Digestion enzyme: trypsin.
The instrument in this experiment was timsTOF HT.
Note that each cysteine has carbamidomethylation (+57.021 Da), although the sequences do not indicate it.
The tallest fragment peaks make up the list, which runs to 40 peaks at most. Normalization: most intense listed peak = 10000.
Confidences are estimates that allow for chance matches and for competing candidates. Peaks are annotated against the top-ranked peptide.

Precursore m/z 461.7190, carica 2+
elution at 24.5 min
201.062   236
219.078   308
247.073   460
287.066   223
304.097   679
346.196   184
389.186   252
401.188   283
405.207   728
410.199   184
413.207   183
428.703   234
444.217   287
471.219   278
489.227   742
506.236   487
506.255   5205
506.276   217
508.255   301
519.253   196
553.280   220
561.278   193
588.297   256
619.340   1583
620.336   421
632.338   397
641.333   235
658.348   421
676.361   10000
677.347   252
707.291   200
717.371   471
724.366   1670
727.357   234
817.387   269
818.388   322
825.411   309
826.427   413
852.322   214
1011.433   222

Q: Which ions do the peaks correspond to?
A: [(405.207, "y3 +TER"), (506.255, "y4 +T"), (619.340, "y5 +I"), (676.361, "y6 +G"), (247.073, "b2 +DM"), (304.097, "b3 +G"), (489.227, "y4-NH3"), (658.348, "y6-H2O"), (219.078, "a2")]

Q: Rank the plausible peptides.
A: DMGITTER
Certainty: 99%
Other candidates: none close

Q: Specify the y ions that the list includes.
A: y3, y4, y5 and y6.